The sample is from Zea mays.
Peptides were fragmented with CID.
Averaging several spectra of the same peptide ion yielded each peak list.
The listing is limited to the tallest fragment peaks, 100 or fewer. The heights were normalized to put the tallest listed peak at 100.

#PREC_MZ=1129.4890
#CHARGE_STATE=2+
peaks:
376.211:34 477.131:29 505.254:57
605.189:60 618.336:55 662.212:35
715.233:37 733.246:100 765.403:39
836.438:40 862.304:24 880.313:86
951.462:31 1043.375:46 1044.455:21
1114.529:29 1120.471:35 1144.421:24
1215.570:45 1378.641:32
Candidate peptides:
#1 GDSGC[+57.0215]QGAFYTYDAFIEAASK, probability 99%
Formula: C99H140N24O35S
Monoisotopic mass: 2256.9634 Da
Residues the ladder does not order: G1-C5, A18-K21
Peak annotations:
733.246,b8
880.313,b9
605.189,b6
505.254,y5
618.336,y6
1043.375,b10
1215.570,y11
836.438,y8
765.403,y7
715.233,b8-H2O
662.212,b7
1120.471,parent-H2O(2+)
376.211,y4
1378.641,y12
951.462,y9
477.131,b5
1114.529,y10
862.304,b9-H2O
1144.421,b11